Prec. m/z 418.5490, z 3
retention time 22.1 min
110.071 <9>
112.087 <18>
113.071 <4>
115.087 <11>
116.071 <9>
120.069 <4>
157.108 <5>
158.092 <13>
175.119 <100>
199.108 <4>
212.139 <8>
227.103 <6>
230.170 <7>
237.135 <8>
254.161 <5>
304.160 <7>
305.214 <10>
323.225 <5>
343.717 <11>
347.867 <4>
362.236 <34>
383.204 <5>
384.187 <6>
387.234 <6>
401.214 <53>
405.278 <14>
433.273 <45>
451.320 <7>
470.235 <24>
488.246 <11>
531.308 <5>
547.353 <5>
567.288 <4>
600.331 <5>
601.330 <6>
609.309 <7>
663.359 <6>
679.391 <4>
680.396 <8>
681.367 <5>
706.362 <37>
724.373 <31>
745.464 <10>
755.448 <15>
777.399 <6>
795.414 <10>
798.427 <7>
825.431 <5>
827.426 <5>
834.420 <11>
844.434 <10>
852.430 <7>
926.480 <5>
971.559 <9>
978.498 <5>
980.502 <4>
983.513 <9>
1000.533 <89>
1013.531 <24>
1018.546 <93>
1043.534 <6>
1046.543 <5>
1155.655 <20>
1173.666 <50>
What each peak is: y1 (175.119), y2 (304.160), y3 (401.214), b1 (362.236), b2 (433.273), b4^2 (343.717), y1-H2O (157.108), y1-NH3 (158.092), y3-H2O (383.204), y3-NH3 (384.187), y4-H3PO4 (470.235), b5-H3PO4 (755.448), a2 (405.278), imm R-NH3 (112.087), intact tag (305.214)
Top hit: (tmtpro)-GAPRS(ph)PER
Match confidence: 99%
Mods: a TMTpro tag on the N-terminus and phosphorylation on S5
Monoisotopic mass: 1252.6250 Da
Error: +0.1 ppm
Explained intensity: 36%
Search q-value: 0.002
Protein's organism: Mus musculus
Observed mass: 1252.625 Da
Order not shown by the fragments: P3-R4

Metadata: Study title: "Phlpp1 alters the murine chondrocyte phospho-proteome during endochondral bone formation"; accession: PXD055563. The biological source of the sample is Mus musculus. Digest: trypsin. The experiment used Orbitrap Fusion Lumos as its mass spectrometer.